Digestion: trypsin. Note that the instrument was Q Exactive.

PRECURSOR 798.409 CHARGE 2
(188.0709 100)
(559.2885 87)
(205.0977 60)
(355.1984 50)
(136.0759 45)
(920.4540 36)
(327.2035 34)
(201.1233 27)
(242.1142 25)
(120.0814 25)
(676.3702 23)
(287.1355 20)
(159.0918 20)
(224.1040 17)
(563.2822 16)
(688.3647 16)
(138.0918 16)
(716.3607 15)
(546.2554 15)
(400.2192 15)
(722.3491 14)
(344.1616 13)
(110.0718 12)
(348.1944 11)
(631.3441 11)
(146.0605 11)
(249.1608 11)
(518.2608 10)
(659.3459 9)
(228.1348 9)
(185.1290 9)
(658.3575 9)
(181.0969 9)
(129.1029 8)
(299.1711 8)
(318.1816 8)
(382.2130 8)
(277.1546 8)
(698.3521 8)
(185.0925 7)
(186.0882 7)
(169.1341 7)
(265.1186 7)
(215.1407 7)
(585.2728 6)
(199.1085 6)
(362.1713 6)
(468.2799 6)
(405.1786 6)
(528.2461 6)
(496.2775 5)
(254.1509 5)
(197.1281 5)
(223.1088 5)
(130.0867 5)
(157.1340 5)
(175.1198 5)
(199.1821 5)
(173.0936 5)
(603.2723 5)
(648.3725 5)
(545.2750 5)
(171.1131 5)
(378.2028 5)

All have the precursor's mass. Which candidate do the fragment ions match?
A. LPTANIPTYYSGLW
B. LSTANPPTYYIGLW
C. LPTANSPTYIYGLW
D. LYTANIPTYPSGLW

It is D, LYTANIPTYPSGLW. Tally of matched b and y ions: 2 for A, 3 for B, 2 for C and 9 for D.

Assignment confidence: near certain
Assigned peaks: immonium Y at 136.08 | immonium W at 159.09 | y1 at 205.10 | int PSG-H2O at 224.10 | int PSG at 242.11 | a2 at 249.16 | b2 at 277.15 | int TAN at 287.14 | int ANI at 299.17 | y2 at 318.18 | int PTY-H2O at 344.16 | int PSGL at 355.20 | int PTY at 362.17 | b3 at 378.20 | int TANI at 400.22 | int YPSG at 405.18 | b5-H2O at 545.28 | b5-NH3 at 546.26 | y5 at 559.29 | b5 at 563.28 | a6 at 648.37 | b6-H2O at 658.36 | b6-NH3 at 659.35 | b6 at 676.37 | y6 at 722.35 | y8 at 920.45